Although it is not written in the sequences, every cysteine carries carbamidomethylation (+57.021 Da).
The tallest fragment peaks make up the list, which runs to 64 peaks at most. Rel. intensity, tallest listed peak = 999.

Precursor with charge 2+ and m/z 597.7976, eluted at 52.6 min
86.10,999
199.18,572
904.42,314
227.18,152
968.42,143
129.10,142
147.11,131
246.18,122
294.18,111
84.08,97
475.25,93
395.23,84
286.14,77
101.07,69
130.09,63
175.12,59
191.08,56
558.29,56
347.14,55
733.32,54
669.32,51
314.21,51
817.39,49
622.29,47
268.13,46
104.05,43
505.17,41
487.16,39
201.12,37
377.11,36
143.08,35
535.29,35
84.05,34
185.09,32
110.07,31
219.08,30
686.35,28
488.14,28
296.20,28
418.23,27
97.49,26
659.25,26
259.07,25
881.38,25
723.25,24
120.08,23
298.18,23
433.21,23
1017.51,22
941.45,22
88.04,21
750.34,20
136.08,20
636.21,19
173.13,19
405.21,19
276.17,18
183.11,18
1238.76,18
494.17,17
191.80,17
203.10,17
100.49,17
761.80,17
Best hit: IISMQM(ox)GGDVK
P(correct): 0.99
Alternative assignments: none in contention
Modifications: oxidation on M6 | Elemental formula: C49H87N13O17S2 | Monoisotopic mass: 1193.5784 Da | Precursor error: +1.9 ppm | Explained intensity: 78% | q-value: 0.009 | Measured neutral mass: 1193.581 Da | Residues the ladder does not order: G8-D9
Matched peaks:
84.05 Imm-Q-NH3
84.08 Imm-K-NH3
86.10 Imm-L/I
88.04 Imm-D
101.07 Imm-Q
104.05 Imm-M
129.10 y1-H2O
130.09 y1-NH3
147.11 y1
173.13 IS-CO internal
183.11 IS-H2O internal
191.08 SM-CO internal
199.18 a2
201.12 IS internal
219.08 SM internal
227.18 b2
246.18 y2
296.20 b3-H2O
314.21 b3
347.14 SMQ internal
377.11 M(ox)GGD internal
418.23 y4
475.25 y5
494.17 SMQM(ox) internal
558.29 y6-CH4SO
622.29 y6
686.35 y7-CH4SO
733.32 y7-NH3
750.34 y7
817.39 y8-CH4SO
881.38 y8
904.42 y9-CH4SO
968.42 y9
1017.51 y10-CH4SO

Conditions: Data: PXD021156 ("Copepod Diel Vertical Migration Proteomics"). Single copepods were homogenised and sonicated in SDS buffer, reduced and alkylated, then digested with trypsin on S-trap columns. Label-free LC-MS/MS used in-house C18 columns, a 120 min gradient and a Q Exactive Plus, with triplicate injections. The sample: organism: Pleuromamma xiphias; material: whole body (single copepod); setting: open ocean, subtropical Atlantic, plankton tow. Protease: trypsin. Fragmentation | HCD.